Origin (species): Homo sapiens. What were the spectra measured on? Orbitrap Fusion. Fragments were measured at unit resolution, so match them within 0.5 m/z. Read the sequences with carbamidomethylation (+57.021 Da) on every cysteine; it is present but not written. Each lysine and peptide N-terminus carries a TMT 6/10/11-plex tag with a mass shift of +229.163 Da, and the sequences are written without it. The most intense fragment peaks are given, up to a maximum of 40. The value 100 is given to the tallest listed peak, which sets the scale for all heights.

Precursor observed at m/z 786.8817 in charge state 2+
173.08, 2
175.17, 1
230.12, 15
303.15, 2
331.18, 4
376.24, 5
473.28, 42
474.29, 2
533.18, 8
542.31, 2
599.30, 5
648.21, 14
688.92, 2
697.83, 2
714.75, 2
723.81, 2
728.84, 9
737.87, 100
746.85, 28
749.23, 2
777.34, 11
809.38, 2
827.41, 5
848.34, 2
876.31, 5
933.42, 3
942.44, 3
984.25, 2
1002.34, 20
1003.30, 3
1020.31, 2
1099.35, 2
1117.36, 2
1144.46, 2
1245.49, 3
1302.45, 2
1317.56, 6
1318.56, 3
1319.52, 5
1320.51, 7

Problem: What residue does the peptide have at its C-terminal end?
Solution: Lysine, K.

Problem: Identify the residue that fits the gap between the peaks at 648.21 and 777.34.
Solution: Subtraction gives 129.13, which matches the residue mass of glutamate (E) (129.04).

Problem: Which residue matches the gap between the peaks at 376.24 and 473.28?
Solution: The gap is 97.04, which matches proline (P), residue mass 97.05.

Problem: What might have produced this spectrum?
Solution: TSDDEVGS(+79.97)PK (high)

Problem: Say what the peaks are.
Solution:
  303.15 a1
  331.18 b1
  376.24 y1
  473.28 y2
  474.29 y2 isotope
  533.18 b3
  542.31 y3-H3PO4
  599.30 y4-H3PO4
  648.21 b4
  737.87 parent-H3PO4(2+)
  777.34 b5
  827.41 y6-H3PO4
  876.31 b6
  933.42 b7
  942.44 y7-H3PO4
  1002.34 b8-H3PO4
  1003.30 b8-H3PO4 isotope
  1144.46 y9-H3PO4

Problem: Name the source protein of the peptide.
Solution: Aftiphilin (AFTPH, Q6ULP2), residues 375 to 384.